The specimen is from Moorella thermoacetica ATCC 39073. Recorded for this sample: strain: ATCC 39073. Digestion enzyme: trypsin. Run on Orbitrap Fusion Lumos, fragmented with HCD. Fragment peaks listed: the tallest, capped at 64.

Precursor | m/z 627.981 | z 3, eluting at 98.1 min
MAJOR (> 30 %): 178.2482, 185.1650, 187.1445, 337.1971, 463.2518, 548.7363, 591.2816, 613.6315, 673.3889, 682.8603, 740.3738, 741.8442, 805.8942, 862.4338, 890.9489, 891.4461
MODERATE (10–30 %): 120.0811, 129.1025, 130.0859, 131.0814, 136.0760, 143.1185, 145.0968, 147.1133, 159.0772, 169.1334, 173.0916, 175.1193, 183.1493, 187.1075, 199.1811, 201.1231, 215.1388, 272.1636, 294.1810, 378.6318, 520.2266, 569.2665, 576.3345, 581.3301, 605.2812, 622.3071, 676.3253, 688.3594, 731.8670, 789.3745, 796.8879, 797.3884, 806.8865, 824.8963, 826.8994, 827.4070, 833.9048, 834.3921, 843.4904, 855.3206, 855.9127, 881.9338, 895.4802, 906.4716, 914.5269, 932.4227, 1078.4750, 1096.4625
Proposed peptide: TGLMDAEVIAGIPISATGK with a calcium ion in place of two protons (+37.947 Da) (unlocalised)
Confidence: strong, 90%
Marked peaks: 805.8942 [y16^2]; 673.3889 [y7]; 891.4461 [y18^2+i]; 740.3738 [y15^2]; 890.9489 [y18^2]; 862.4338 [y17^2]; 682.8603 [y14^2]; 463.2518 [y5]; 337.1971 [y7^2]; 1096.4625 [b11]; 159.0772 [b2]; 272.1636 [b3]; 797.3884 [y16-NH3^2]; 622.3071 [parent-NH3^3]; 796.8879 [y16-H2O^2]; 855.3206 [b8]; 147.1133 [y1]; 187.1075 [y2-NH3]; 129.1025 [y1-H2O]; 731.8670 [y15-NH3^2]; 1078.4750 [b11-H2O]; 881.9338 [y18-H2O^2]; 843.4904 [y9]; 145.0968 [internal AT-CO]; 130.0859 [y1-NH3]; 914.5269 [y10]; 201.1231 [internal IS]; 131.0814 [a2]; 576.3345 [y6]; 173.0916 [internal AT]